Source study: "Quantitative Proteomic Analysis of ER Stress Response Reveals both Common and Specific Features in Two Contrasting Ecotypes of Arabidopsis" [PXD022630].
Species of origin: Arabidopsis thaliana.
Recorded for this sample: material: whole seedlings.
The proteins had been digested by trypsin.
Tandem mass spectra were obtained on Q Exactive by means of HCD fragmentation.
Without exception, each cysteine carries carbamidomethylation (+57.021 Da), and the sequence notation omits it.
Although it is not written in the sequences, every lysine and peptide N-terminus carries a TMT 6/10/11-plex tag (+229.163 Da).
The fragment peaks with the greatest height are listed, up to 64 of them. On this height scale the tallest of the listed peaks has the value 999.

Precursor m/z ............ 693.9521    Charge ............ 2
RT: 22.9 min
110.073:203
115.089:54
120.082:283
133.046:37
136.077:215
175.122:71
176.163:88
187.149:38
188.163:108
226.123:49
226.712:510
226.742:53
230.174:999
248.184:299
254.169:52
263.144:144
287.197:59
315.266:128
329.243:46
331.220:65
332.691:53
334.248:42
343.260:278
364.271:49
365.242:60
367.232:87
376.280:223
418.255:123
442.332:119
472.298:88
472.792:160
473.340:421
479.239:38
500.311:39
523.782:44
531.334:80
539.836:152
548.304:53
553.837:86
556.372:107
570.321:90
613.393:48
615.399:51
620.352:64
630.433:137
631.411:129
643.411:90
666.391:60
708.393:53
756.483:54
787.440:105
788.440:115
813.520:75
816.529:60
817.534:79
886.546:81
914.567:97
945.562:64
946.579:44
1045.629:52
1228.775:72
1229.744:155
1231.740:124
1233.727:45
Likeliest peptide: LVNSIGTPK - 0.99
Mods: only the fixed ones
Elemental formula: C57[13C]8H113N13[15N]2O17
Theoretical neutral mass: 1385.8648 Da
Error: +17.9 ppm
Intensity explained: 37%
Backbone bonds with an ion: 8 of 8
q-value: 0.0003
Protein match: Syntaxin-21 (SYP21, Q39233)
Protein positions: 53-61
Taxon: Arabidopsis thaliana
Observed mass: 1385.890 Da
Order not shown by the fragments: none
Fragment annotation:
110.073:203 <unknown>
115.089:54 <unknown>
120.082:283 <unknown>
133.046:37 <unknown>
136.077:215 <unknown>
175.122:71 <unknown>
176.163:88 <unknown>
187.149:38 <unknown>
188.163:108 <unknown>
226.123:49 <unknown>
226.712:510 <unknown>
226.742:53 <unknown>
230.174:999 <cleaved tag>
248.184:299 <unknown>
254.169:52 <unknown>
263.144:144 <unknown>
287.197:59 <unknown>
315.266:128 <a1>
329.243:46 <unknown>
331.220:65 <unknown>
332.691:53 <unknown>
334.248:42 <unknown>
343.260:278 <b1>
364.271:49 <unknown>
365.242:60 <unknown>
367.232:87 <unknown>
376.280:223 <y1>
418.255:123 <unknown>
442.332:119 <b2>
472.298:88 <unknown>
472.792:160 <unknown>
473.340:421 <y2>
479.239:38 <unknown>
500.311:39 <unknown>
523.782:44 <unknown>
531.334:80 <unknown>
539.836:152 <unknown>
548.304:53 <unknown>
553.837:86 <unknown>
556.372:107 <b3>
570.321:90 <unknown>
613.393:48 <y4-H2O>
615.399:51 <unknown>
620.352:64 <unknown>
630.433:137 <unknown>
631.411:129 <y4>
643.411:90 <b4>
666.391:60 <unknown>
708.393:53 <unknown>
756.483:54 <b5>
787.440:105 <unknown>
788.440:115 <unknown>
813.520:75 <b6>
816.529:60 <unknown>
817.534:79 <unknown>
886.546:81 <unknown>
914.567:97 <b7>
945.562:64 <y7>
946.579:44 <y7 iso1>
1045.629:52 <unknown>
1228.775:72 <unknown>
1229.744:155 <unknown>
1231.740:124 <unknown>
1233.727:45 <unknown>